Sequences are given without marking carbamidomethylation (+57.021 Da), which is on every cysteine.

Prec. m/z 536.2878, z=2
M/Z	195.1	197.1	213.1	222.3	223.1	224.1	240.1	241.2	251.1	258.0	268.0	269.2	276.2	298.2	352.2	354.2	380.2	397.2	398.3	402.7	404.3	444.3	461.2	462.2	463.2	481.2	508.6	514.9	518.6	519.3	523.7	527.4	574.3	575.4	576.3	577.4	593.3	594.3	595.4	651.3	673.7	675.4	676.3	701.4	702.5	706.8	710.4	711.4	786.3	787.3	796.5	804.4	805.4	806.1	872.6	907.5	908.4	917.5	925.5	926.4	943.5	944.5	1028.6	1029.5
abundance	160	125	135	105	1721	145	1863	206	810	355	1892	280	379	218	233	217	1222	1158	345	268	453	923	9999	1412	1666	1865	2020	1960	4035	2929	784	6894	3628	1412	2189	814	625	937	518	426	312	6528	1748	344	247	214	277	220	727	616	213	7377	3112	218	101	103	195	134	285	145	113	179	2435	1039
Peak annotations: a2 (240.1); b2-17 (251.1); y2-18 (258.0); b2 (268.0); y2 (276.2); b3-17 (380.2); b3 (397.2); b3 13C (398.3); y7^2 (402.7); y3 (404.3); y4-17 (444.3); y4 (461.2); y4 13C (462.2); b4-17 (481.2); precursor-18^2 (527.4); y5 (574.3); y5 13C (575.4); b5-18 (593.3); b5-17 (594.3); b6-17 (651.3); y6 (675.4); y6 13C (676.3); y7-18 (786.3); b7 (796.5); y7 (804.4); y7 13C (805.4); b8-18 (907.5); b8-17 (908.4); b8 (925.5); b8 13C (926.4)
Likeliest peptide: (+26)-QLETLGQEK [tentative]
Measured neutral mass: 1070.561 Da

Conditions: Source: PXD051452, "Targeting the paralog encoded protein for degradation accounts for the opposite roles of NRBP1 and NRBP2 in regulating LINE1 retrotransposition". Taxon: Homo sapiens. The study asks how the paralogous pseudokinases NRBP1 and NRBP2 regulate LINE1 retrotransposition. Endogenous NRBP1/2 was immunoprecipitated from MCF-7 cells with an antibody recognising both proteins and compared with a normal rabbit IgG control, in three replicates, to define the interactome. Sample details: strain: MCF-7; material: cells; extract: immunoprecipitate, in-gel trypsin digest. The sample was digested using trypsin. Expect fragment mass errors of up to 0.5 m/z.